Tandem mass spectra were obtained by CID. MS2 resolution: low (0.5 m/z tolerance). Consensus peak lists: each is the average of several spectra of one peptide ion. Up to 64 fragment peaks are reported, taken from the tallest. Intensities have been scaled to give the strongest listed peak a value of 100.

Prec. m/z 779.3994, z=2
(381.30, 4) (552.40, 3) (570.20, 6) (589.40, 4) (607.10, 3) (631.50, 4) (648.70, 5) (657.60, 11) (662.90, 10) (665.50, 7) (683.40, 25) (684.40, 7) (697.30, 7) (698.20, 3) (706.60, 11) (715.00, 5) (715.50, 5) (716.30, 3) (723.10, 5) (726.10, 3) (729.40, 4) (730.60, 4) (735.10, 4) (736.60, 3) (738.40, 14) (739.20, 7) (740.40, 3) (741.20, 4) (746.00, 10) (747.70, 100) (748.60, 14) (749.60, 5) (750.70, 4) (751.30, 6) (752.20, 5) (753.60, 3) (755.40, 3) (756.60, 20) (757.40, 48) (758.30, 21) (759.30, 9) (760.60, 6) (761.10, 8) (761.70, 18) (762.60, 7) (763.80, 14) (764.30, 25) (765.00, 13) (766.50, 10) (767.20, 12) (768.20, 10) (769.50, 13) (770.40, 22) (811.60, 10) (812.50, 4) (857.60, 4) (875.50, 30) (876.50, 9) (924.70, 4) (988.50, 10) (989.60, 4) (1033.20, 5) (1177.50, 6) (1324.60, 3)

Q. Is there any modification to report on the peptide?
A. Yes, specifically oxidation on M8.

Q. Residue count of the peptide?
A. Its length is 13 residues.

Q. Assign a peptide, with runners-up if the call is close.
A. LMTSHLPM(+15.99)HLFSK
Match probability: 0.99

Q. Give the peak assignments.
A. 381.30 is y3, 552.40 is b5-H2O, 570.20 is b5, 631.50 is y5, 657.60 is y11^2, 662.90 is b11^2, 665.50 is b6-H2O, 683.40 is b6, 684.40 is b6 M+1, 706.60 is b12^2, 723.10 is y12^2, 770.40 is precursor-H2O^2, 857.60 is y7-H2O, 875.50 is y7, 876.50 is y7 M+1, 988.50 is y8, 989.60 is y8 M+1, 1177.50 is b10, 1324.60 is b11

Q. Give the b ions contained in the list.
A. b5, b6, b10, b11 and b12.

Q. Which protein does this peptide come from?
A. Sulfotransferase 2A2 (Sult2a2, P50235), residues 95 to 107.

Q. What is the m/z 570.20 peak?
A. m/z: 570.20 | Ion: b5 | Description: the first 5 residues (LMTSH), charge 1+